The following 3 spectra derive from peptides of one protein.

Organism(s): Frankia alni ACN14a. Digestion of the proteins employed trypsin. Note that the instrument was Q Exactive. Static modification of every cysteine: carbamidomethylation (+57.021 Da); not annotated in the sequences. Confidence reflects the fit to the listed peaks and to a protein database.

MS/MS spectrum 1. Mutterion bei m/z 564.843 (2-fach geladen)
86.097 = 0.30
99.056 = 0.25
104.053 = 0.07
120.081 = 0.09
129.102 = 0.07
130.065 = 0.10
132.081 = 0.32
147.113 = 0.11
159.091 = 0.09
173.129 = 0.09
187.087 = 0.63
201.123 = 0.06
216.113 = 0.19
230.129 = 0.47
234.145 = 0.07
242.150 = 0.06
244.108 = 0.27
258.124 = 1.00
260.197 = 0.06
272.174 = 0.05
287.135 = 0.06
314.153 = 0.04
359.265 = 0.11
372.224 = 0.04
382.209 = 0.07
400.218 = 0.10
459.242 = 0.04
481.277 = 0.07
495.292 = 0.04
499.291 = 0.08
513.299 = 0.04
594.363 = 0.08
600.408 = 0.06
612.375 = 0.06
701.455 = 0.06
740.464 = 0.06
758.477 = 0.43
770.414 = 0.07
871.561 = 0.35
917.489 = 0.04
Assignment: AWIGTGAIVLK, very strong
Annotation: y1 +K 147.11, y2 +L 260.20, y3 +V 359.27, y6 +GAI 600.41, y7 +T 701.46, y8 +G 758.48, y9 +I 871.56, b2 +AW 258.12, b8 770.41, y1-H2O 129.10, y8-H2O 740.46, a2 230.13, int. GAI 242.15, int. GTGA 287.14, imm(L/I) 86.10, imm(W) 159.09

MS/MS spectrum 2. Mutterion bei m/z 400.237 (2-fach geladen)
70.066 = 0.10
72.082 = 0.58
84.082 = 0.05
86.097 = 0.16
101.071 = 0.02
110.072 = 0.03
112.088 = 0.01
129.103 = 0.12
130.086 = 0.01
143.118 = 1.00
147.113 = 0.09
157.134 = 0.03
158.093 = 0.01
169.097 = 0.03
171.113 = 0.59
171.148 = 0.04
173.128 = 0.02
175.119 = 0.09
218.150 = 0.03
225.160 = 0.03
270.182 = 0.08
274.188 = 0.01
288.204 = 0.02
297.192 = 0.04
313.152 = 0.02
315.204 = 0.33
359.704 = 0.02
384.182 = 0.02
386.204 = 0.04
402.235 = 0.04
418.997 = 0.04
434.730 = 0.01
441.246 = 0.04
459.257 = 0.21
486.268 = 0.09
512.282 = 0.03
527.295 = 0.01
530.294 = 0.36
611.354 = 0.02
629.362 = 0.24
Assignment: AVVAGSPAK, very strong
Annotation: y1 +K 147.11, y2 +A 218.15, y3 +P 315.20, y4 +S 402.24, y5 +G 459.26, y6 +A 530.29, y7 +V 629.36, b2 +AV 171.11, b3 +V 270.18, y1-H2O 129.10, y1-NH3 130.09, y3-H2O 297.19, y5-H2O 441.25, y6-H2O 512.28, y7-H2O 611.35, a2 143.12, int. PA 169.10, int. AGSP 313.15, imm(P) 70.07, imm(V) 72.08, imm(K-NH3) 84.08

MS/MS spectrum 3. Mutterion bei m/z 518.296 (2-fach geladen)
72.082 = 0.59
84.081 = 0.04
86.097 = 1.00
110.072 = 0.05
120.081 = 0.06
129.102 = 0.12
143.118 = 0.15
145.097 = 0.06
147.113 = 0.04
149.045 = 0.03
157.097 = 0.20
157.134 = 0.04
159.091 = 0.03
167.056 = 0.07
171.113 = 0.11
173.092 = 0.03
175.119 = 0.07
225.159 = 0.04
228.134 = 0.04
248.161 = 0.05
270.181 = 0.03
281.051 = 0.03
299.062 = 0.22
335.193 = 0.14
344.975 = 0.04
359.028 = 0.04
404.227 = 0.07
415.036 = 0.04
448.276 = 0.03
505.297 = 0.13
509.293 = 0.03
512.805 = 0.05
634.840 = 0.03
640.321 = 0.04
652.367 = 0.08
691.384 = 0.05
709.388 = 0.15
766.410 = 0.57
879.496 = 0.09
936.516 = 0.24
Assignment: VGLGGFGLSTK, very strong
Annotation: y1 +K 147.11, y2 +T 248.16, y3 +S 335.19, y4 +L 448.28, y5 +G 505.30, y6 +F 652.37, y7 +G 709.39, y8 +G 766.41, y9 +L 879.50, y10 +G 936.52, b2 +VG 157.10, b3 +L 270.18, y7-H2O 691.38, a2 129.10, precursor-H2O++ 509.29, int. GL-CO 143.12, int. GL 171.11, int. GLG 228.13, imm(V) 72.08, imm(K-NH3) 84.08, imm(L/I) 86.10, imm(F) 120.08

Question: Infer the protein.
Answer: Acetyltransferase (FRAAL1247, Q0RRB2).

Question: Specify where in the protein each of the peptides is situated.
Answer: VGLGGFGLSTK (53-63), AWIGTGAIVLK (159-169), AVVAGSPAK (193-201).

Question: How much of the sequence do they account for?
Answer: covered=31; length=210 residues; coverage=15%